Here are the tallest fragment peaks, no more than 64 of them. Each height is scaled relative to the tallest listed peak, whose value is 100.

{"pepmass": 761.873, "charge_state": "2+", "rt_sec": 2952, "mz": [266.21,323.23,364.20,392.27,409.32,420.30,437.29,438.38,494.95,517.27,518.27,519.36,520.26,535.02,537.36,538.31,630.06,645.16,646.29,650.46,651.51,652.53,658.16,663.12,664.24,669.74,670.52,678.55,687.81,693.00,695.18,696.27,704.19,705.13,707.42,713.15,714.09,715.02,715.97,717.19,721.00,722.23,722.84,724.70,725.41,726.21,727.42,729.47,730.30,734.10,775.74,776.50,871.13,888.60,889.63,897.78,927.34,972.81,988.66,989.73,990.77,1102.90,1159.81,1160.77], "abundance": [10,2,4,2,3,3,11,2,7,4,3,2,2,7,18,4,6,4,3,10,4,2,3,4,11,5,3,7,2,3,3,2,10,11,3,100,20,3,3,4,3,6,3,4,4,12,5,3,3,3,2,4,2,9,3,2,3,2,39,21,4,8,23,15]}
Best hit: S(ph)PVGNPQLIQFSR (99%)
Modified residues: phosphorylation on S1 | Molecular formula: C64H104N19O22P | Matched intensity: 61% | Protein match: Meiosis regulator and mRNA stability factor 1 (MARF1, Q9Y4F3) | Location: 1093-1105 | Taxon: Homo sapiens | Measured neutral mass: 1521.731 Da
Ion assignments: y3 at 409.32, y4 at 537.36, y5 at 650.46, y8 at 988.66, y8^2 at 494.95, y10 at 1159.81, y12^2 at 678.55, b3 at 364.20, y3-NH3 at 392.27, y4-NH3 at 520.26, b3-H3PO4 at 266.21, b4-H3PO4 at 323.23, b5-H3PO4 at 437.29, b5-H2O at 517.27, b9-H3PO4 at 888.60, precursor-H3PO4^2 at 713.15, b5-H3PO4 isotope at 438.38, y4 isotope at 538.31, y5 isotope at 651.51, b9-H3PO4 isotope at 889.63, y8 isotope at 989.73, y10 isotope at 1160.77

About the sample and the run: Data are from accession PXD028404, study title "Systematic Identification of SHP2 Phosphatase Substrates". The analysed material came from Homo sapiens. Proteins were digested with trypsin. Spectra from LTQ Orbitrap Velos, fragmentation method CID. MS2 resolution: low (0.5 m/z tolerance).